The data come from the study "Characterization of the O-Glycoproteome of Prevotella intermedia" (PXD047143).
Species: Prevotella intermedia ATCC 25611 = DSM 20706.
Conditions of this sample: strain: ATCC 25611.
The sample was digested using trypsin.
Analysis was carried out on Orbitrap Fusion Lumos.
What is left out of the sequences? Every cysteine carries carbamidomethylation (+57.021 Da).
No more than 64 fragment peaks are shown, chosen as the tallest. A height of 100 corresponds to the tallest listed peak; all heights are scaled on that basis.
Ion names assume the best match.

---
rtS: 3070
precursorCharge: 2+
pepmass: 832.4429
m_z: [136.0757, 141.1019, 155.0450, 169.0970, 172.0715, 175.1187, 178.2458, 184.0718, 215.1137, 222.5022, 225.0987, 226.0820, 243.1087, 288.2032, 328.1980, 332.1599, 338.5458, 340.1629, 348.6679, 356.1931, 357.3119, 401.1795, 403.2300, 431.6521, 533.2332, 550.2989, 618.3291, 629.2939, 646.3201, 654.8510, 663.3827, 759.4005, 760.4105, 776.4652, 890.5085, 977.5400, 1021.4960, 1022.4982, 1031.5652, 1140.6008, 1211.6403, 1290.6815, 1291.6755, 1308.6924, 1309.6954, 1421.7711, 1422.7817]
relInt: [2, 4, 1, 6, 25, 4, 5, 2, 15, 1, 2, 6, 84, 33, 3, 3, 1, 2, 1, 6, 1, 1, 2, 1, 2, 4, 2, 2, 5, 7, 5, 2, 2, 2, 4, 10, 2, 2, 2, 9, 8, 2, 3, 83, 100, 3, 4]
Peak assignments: 1309.6954 y11 iso1; 243.1087 b3; 1308.6924 y11; 288.2032 y2; 172.0715 b2; 215.1137 a3; 977.5400 y8; 1140.6008 y9; 1211.6403 y10; 654.8510 y11(2+); 169.0970 int(PA); 226.0820 b3-NH3; 356.1931 b4; 646.3201 int(PAYSNL); 663.3827 y5; 550.2989 y4; 890.5085 y7; 1422.7817 y12 iso1; 141.1019 int(PA-CO); 175.1187 y1; 1291.6755 y11-NH3; 332.1599 int(PAY); 1421.7711 y12; 328.1980 a4; 136.0757 Imm-Y; 225.0987 b3-H2O; 776.4652 y6; 1290.6815 y11-H2O; 403.2300 y3; 533.2332 int(PAYSN); 155.0450 b2-NH3
Proposed peptide: NGAIPAYSNLIFDLR 99%
Modifications: none
Calculated monoisotopic mass: 1662.8730 Da
Error: -1.0 ppm
Share of listed intensity explained: 94%
Bond coverage: 13 of 14
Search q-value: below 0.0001
Observed mass: 1662.871 Da